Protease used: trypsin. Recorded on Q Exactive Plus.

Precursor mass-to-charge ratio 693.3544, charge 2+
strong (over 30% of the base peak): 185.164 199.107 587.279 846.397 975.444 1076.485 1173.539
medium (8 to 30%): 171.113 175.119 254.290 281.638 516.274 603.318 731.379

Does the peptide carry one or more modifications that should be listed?
No.

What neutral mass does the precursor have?
1384.694 Da, where the mass equals 2 times (m/z − 1.00728).

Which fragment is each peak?
y1 175.12
y5 603.32
y6 731.38
y7 846.40
y8 975.44
y9 1076.49
y10 1173.54
y10²⁺ 587.28
a2 185.16
PT-CO internal 171.11
PT internal 199.11

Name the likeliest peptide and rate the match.
1) VLPTEDQSNLNR: 0.99

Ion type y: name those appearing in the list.
y1, y5, y6, y7, y8, y9 and y10.

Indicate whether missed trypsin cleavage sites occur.
Missed sites: 0.

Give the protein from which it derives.
Geranylgeranyl transferase type-1 subunit beta (XELAEV_18007995mg, A0A974E2Y0), residues 76 to 87 (other genes whose proteins hold it: 1).